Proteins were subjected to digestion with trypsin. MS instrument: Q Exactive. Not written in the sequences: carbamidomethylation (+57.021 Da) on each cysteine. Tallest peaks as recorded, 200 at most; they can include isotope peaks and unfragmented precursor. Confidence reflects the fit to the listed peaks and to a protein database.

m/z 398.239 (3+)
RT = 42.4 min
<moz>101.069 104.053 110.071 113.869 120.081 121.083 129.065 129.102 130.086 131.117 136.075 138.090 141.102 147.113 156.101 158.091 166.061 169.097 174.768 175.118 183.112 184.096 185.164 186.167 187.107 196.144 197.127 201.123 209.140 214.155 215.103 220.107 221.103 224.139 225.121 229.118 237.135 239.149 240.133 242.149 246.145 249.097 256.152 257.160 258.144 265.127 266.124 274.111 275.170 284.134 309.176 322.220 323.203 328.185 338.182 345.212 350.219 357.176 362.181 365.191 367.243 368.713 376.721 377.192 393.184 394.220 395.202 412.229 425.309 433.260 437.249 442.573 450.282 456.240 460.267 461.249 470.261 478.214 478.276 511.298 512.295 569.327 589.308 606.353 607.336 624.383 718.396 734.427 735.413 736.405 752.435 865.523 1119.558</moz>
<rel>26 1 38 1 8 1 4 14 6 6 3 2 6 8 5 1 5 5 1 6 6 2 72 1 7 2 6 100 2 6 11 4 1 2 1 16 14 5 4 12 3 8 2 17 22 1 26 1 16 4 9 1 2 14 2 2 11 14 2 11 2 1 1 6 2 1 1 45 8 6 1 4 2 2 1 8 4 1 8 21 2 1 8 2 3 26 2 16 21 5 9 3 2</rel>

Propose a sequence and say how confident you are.
LVDLQIVHQK (probable, 95%)

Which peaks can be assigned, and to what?
101.069 (Q immonium) | 110.071 (H immonium) | 129.102 (y1-H2O+) | 130.086 (y1-NH3+) | 138.090 (y2++) | 147.113 (y1+) | 185.164 (a2+) | 186.167 (a2+ iso1) | 256.152 (y4++) | 257.160 (y2-H2O+) | 258.144 (y2-NH3+) | 275.170 (y2+) | 328.185 (b3+) | 350.219 (int. IVH) | 357.176 (int. DLQ) | 365.191 (int. VHQ) | 376.721 (y6++) | 394.220 (y3-H2O+) | 395.202 (y3-NH3+) | 412.229 (y3+) | 433.260 (y7++) | 456.240 (int. VDLQ) | 470.261 (int. DLQI) | 478.276 (int. QIVH) | 511.298 (y4+) | 569.327 (b5+) | 624.383 (y5+) | 735.413 (y6-NH3+) | 752.435 (y6+) | 865.523 (y7+)

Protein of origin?
Ribosome maturation factor RimP (rimP, A0AA87THJ1, Treponema medium), residues 26 to 35.

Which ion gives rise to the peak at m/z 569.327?
m/z 569.327 is due to b5+, that is, the first 5 residues (LVDLQ), charge 1+.

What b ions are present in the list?
b3 and b5.

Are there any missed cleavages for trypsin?
Count: 0.